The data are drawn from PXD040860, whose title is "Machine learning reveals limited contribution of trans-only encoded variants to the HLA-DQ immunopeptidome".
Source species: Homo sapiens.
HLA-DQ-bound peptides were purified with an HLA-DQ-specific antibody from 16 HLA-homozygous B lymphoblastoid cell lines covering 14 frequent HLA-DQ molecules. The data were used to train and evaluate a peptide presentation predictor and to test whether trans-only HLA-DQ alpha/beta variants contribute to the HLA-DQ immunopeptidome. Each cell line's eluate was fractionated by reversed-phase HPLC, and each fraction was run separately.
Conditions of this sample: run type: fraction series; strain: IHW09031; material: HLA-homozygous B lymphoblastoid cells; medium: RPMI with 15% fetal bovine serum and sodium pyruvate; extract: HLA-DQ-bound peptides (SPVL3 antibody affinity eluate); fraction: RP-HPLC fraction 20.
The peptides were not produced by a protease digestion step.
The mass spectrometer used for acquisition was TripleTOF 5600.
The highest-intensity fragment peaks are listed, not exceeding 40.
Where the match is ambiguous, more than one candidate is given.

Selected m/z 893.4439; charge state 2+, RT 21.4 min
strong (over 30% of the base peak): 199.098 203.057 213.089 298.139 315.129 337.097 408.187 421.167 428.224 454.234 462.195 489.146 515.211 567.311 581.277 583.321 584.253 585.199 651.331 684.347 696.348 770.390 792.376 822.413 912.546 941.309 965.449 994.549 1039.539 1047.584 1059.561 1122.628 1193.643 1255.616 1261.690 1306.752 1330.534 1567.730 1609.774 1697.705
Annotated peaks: 567.311 = b5 | 696.348 = b6 | 994.549 = b9 | 1122.628 = b10 | 1193.643 = b11 | 1306.752 = b12
Best match: LPDLQEGKIQAISDSDG
Confidence: very likely
PTMs: none; Calculated monoisotopic mass: 1784.8792 Da; Matched intensity: 19%; Bonds covered: 6 of 16; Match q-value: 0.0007